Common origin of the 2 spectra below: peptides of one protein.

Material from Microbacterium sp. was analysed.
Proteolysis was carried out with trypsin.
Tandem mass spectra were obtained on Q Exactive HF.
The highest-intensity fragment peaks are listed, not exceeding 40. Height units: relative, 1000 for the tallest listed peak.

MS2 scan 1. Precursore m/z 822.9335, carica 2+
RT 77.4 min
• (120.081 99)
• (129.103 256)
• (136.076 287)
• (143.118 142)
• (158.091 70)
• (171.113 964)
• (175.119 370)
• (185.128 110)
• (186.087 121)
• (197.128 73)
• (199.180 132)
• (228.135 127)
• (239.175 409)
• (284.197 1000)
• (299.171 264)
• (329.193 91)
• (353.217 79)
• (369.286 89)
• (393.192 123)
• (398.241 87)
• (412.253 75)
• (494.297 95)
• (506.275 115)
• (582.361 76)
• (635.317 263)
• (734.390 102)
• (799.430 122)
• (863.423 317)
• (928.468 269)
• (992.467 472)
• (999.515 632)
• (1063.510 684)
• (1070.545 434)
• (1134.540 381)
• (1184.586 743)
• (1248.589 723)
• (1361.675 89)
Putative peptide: VALLNAAEEVELAM[+15.9949]R (99%)
Peak identities: 175.119 [y1]; 393.192 [y3]; 506.275 [y4]; 635.317 [y5]; 734.390 [y6]; 863.423 [y7]; 992.467 [y8]; 1063.510 [y9]; 1134.540 [y10]; 1248.589 [y11]; 1361.675 [y12]; 171.113 [b2]; 284.197 [b3]; 582.361 [b6]; 158.091 [y1-17]; 329.193 [y3-64]; 799.430 [y7-64]; 928.468 [y8-64]; 999.515 [y9-64]; 1070.545 [y10-64]; 1184.586 [y11-64]; 494.297 [b5-17]; 143.118 [a2]; 185.128 [int AL]; 186.087 [int NA]; 228.135 [int LN]; 299.171 [int LNA]; 412.253 [int ALLN]

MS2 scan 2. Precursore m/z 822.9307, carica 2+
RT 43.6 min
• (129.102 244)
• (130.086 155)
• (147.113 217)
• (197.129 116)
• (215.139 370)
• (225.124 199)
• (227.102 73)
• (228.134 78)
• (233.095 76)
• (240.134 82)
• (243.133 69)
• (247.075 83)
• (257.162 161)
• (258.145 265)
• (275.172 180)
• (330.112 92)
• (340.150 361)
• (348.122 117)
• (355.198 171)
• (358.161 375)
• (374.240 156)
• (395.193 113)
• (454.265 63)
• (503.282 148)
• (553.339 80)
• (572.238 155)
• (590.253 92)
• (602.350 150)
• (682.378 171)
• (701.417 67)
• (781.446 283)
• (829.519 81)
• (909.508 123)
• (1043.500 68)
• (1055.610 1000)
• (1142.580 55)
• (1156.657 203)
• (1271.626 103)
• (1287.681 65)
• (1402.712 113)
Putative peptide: ELDMTPEKVVEVQK (99%)
Peak identities: 147.113 [y1]; 275.172 [y2]; 374.240 [y3]; 503.282 [y4]; 602.350 [y5]; 701.417 [y6]; 829.519 [y7]; 1055.610 [y9]; 1156.657 [y10]; 1287.681 [y11]; 1402.712 [y12]; 243.133 [b2]; 358.161 [b3]; 590.253 [b5]; 1043.500 [b9]; 1142.580 [b10]; 1271.626 [b11]; 129.102 [y1-18]; 130.086 [y1-17]; 257.162 [y2-18]; 258.145 [y2-17]; 225.124 [b2-18]; 340.150 [b3-18]; 572.238 [b5-18]; 215.139 [a2]; 227.102 [int PE]; 228.134 [int VQ]; 233.095 [int MT]; 247.075 [int DM]; 330.112 [int DMT-18]; 348.122 [int DMT]; 355.198 [int PEK]; 454.265 [int PEKV]; 682.378 [int PEKVVE]

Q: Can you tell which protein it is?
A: RNA polymerase sigma factor (NMQ05_08380, A0ACD4BAZ8, Microbacterium maritypicum).

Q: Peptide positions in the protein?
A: VALLNAAEEVELAMR (124-138), ELDMTPEKVVEVQK (286-299).

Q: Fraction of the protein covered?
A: 7%, that is 29 of 412 residues.